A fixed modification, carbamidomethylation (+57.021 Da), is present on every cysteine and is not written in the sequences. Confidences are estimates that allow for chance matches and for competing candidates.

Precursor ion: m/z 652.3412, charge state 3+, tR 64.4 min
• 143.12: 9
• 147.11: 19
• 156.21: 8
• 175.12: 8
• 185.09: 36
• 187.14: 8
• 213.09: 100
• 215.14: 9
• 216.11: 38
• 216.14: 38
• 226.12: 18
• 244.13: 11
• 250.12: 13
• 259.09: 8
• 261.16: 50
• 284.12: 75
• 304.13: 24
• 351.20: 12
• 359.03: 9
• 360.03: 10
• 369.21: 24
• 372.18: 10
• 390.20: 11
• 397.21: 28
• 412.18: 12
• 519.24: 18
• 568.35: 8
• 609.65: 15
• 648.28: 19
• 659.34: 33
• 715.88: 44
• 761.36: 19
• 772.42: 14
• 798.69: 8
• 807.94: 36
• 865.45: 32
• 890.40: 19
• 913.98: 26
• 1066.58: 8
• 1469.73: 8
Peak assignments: 147.11 (y1 +K) | 261.16 (y2 +N) | 390.20 (y3 +E) | 519.24 (y4 +E) | 648.28 (y5 +E) | 761.36 (y6 +I) | 890.40 (y7 +E) | 659.34 (y11++) | 715.88 (y12++ +L) | 772.42 (y13++ +I) | 807.94 (y14++ +A) | 865.45 (y15++ +D) | 913.98 (y16++ +P) | 609.65 (y16+++) | 226.12 (b3 +GAP) | 412.18 (b5 +DA) | 244.13 (y2-NH3) | 372.18 (y3-H2O) | 185.09 (int. PD-CO) | 213.09 (int. PD) | 259.09 (int. EE) | 284.12 (int. APD) | 397.21 (int. PDAI)
Candidate sequences:
#1 GAPDAILSRAIEIEEENK - 99%
PTMs: none
Elemental formula: C83H139N23O31
Precursor mass error: +0.5 ppm
Backbone bonds with an ion: 13 of 17

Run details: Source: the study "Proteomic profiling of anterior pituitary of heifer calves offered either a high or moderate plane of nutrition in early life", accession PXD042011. In terms of species, the sample is from Bos taurus. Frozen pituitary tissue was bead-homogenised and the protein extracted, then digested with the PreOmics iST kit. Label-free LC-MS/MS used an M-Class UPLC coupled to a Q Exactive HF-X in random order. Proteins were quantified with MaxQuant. Recorded for this sample: material: anterior pituitary; treatment: high plane of nutrition; time: 21 weeks of age. Enzymatic digestion was performed using trypsin. Precursors were fragmented using HCD.